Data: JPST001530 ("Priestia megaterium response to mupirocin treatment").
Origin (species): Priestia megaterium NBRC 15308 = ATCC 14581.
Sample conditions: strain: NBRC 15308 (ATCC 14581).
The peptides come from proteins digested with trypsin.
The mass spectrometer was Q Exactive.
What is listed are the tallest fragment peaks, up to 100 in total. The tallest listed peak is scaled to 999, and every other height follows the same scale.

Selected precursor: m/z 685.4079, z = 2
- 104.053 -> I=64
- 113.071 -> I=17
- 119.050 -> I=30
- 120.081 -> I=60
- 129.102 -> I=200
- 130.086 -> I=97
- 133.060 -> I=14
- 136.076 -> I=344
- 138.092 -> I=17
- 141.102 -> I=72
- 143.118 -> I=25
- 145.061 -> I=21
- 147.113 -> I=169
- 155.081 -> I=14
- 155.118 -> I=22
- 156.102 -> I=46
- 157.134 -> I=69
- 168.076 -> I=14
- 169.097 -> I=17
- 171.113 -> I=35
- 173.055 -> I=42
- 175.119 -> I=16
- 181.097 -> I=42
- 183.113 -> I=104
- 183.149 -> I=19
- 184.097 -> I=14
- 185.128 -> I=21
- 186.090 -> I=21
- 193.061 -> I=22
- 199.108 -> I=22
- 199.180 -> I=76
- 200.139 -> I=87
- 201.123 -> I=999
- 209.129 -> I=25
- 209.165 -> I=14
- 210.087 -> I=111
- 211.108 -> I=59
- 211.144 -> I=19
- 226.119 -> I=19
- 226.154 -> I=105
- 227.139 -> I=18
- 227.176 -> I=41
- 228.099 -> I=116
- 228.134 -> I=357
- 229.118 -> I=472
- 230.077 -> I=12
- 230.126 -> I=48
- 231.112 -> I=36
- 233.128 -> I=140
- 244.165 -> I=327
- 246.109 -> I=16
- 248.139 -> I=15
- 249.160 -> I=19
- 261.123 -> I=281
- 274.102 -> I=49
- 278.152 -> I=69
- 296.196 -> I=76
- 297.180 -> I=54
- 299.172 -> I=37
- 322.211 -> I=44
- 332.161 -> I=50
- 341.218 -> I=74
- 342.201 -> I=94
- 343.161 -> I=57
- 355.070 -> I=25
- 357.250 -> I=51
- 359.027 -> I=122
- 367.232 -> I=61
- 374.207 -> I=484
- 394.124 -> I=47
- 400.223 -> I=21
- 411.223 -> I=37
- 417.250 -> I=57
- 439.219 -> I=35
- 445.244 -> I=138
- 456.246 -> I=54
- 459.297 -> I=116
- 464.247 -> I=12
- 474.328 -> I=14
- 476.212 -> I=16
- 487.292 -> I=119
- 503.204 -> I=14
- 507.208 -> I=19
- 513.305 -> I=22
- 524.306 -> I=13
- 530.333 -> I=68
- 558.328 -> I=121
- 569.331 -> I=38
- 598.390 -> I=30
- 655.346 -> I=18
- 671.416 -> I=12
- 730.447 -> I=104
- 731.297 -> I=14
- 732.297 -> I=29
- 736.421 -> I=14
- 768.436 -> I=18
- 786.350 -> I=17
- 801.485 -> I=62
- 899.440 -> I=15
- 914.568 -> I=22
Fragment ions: y1 +K at 147.11 | y2 +P at 244.17 | y3 +I at 357.25 | y6 +PYL at 730.45 | y7 +A at 801.49 | y8 +L at 914.57 | b2 +DI at 229.12 | b3 +I at 342.20 | b4 +N at 456.25 | b5 +L at 569.33 | y1-H2O at 129.10 | y1-NH3 at 130.09 | y2-H2O at 226.15 | y2-NH3 at 227.14 | b2-H2O at 211.11 | b4-NH3 at 439.22 | a2 at 201.12 | int. NLA at 299.17 | int. APY at 332.16 | int. IIN at 341.22 | int. PYL at 374.21 | int. LAPY at 445.24 | int. PYLI at 487.29 | immonium Y at 136.08
Best hit: DIINLAPYLIPK 0.65 / DIINIAPYLIPK 0.35
Mass alone cannot separate the I and L versions.
Observed mass: 1368.801 Da